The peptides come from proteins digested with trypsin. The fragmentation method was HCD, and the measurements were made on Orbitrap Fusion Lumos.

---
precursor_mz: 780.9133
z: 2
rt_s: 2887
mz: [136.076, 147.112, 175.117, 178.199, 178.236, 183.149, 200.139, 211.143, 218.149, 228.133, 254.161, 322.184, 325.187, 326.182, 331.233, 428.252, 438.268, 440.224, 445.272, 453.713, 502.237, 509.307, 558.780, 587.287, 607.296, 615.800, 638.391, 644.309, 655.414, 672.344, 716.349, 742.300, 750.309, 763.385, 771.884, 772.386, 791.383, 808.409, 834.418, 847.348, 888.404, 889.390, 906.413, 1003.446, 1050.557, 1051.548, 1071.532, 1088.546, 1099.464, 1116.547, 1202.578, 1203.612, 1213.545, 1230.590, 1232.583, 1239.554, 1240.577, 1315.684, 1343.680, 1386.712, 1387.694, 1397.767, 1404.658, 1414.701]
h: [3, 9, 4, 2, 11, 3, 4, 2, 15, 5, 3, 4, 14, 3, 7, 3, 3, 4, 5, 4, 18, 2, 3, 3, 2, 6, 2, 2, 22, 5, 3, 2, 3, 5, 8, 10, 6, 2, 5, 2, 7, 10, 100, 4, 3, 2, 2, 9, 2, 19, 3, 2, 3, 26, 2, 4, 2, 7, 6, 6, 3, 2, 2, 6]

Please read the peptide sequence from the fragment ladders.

The 2+ precursor ion, m/z 780.9133, has neutral mass 1559.812 Da.

The y series is read from the C-terminus and starts from water plus a proton (19.018):
y1 147.112: +128.094 = K
y2 218.149: +71.037 = A
y3 331.233: +113.084 = L/I
y4 445.272: +114.039 = N
y6 655.414: +210.142 = a gap (could be L/I + P, in either order)
Subtract the last y ion from the whole peptide (MH+): 905.41 = a stretch of undetermined residues

b ladder, starting at 1.007 for a proton, read from the N-terminus:
b2 254.161: +253.154 = a gap (could be P + R, in either order)
b? 440.224: +186.063 = a gap (could be W, or A + D, or E + G, in either order)
b? 587.287: +147.063 = F
b? 644.309: +57.022 = G
b? 791.383: +147.074 = F
b? 906.413: +115.030 = D
b? 1003.446: +97.033 = P
b? 1116.547: +113.101 = L/I
b? 1230.590: +114.043 = N
b? 1343.680: +113.090 = L/I
b? 1414.701: +71.021 = A
Final b -> MH+ less water: 128.11 = K

Sequence with mass gaps: {253.154}{186.063}FGFDPLNLAK. L stands for leucine or isoleucine, which have the same mass.

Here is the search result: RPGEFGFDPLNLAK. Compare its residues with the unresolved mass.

253.154 = RP (calculated 253.154)
186.063 = GE (calculated 186.064)
Its calculated mass is 1559.810 Da, and the precursor gives 1559.812.

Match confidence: firm, 99%
Fragment annotation:
147.112	y1
183.149	internal-PL-CO
200.139	y2-H2O
211.143	internal-PL
218.149	y2
228.133	internal-LN
254.161	b2
325.187	internal-PLN
331.233	y3
428.252	y4-NH3
438.268	internal-PLNL
440.224	b4
445.272	y4
453.713	b8++
502.237	b9++
509.307	internal-PLNLA
558.780	b10++
587.287	b5
607.296	b11-NH3++
615.800	b11++
638.391	y6-NH3
644.309	b6
655.414	y6
672.344	b12++
763.385	a7
772.386	precursor-NH3++
791.383	b7
888.404	b8-H2O
889.390	b8-NH3
906.413	b8
1003.446	b9
1088.546	a10
1116.547	b10
1213.545	b11-NH3
1230.590	b11
1315.684	a12
1343.680	b12
1386.712	y13-H2O
1387.694	y13-NH3
1414.701	b13